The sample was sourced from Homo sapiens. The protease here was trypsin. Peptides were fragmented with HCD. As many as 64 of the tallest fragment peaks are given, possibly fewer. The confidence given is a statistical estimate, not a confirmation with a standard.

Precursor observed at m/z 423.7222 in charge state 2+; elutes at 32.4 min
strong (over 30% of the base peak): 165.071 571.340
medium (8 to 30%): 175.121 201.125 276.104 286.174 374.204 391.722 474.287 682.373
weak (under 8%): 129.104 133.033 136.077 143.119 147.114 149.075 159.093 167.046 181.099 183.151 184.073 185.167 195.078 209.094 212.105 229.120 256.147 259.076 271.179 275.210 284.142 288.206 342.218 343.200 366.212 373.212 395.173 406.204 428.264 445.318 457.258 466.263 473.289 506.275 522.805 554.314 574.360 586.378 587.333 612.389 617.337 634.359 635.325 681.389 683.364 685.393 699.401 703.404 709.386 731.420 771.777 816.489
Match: M[Oxidation]QPWLR
Match confidence: firm
Share of listed intensity explained: 54%
Cleavages seen: 5 of 5
Taxon: Homo sapiens
What each peak is:
159.093 imm. W
175.121 y1
212.105 b2-64
256.147 int(PW-28)
259.076 b2-17
271.179 y2-17
276.104 b2
284.142 int(PW)
286.174 y4^2
288.206 y2
391.722 parent-64^2
457.258 y3-17
474.287 y3
554.314 y4-17
571.340 y4
682.373 y5-17
699.401 y5